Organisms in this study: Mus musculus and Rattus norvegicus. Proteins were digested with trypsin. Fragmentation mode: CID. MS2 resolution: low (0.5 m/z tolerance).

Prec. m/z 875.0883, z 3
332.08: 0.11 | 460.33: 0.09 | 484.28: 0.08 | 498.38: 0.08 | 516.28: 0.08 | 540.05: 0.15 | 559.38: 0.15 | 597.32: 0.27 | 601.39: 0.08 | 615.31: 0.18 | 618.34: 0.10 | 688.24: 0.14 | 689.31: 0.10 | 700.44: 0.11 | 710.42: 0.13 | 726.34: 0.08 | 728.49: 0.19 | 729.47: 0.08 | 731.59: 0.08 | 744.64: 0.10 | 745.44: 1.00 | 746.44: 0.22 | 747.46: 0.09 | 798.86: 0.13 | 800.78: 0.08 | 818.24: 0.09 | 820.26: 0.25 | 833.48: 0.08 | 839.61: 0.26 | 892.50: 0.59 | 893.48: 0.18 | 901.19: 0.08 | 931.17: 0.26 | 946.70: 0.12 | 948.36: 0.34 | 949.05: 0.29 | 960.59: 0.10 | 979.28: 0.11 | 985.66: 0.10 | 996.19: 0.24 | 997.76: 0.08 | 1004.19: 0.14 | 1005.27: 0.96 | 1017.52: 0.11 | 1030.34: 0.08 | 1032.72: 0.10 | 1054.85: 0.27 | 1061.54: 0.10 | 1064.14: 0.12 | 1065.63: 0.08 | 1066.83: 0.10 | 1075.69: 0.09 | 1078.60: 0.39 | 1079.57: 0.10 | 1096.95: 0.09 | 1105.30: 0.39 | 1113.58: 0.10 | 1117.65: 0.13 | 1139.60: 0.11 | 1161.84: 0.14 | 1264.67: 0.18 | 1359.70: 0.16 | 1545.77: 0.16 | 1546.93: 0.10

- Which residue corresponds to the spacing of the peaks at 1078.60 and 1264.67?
  The peaks are 186.07 apart, matching tryptophan (W) with residue mass 186.08.

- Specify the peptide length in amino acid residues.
  22 amino acid residues.

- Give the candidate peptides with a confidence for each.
  1. SDVITVLEQQDMWWFGEVQGQK: high

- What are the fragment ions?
  m/z 460.33: y(4)
m/z 498.38: b(5)-H2O
m/z 516.28: b(5)
m/z 540.05: y(9)++
m/z 559.38: y(5)
m/z 597.32: b(6)-H2O
m/z 700.44: a(7)
m/z 710.42: b(7)-H2O
m/z 728.49: b(7)
m/z 729.47: b(7) isotope
m/z 745.44: y(7)
m/z 746.44: y(7) isotope
m/z 820.26: y(13)++
m/z 892.50: y(8)
m/z 893.48: y(8) isotope
m/z 931.17: b(15)-H2O++
m/z 948.36: y(15)++
m/z 985.66: b(9)
m/z 996.19: y(16)-H2O++
m/z 1005.27: y(16)++
m/z 1054.85: y(17)++
m/z 1061.54: y(9)-NH3
m/z 1078.60: y(9)
m/z 1079.57: y(9) isotope
m/z 1105.30: y(18)++
m/z 1113.58: b(10)
m/z 1161.84: y(19)++
m/z 1264.67: y(10)
m/z 1359.70: b(12)
m/z 1545.77: b(13)
m/z 1546.93: b(13) isotope

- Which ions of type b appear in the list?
  b5, b7, b9, b10, b12 and b13.

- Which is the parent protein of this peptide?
  Intersectin-1 (Itsn1, Q9Z0R4, Mus musculus), residues 930 to 951; the same sequence is also encoded elsewhere (other genes: 1).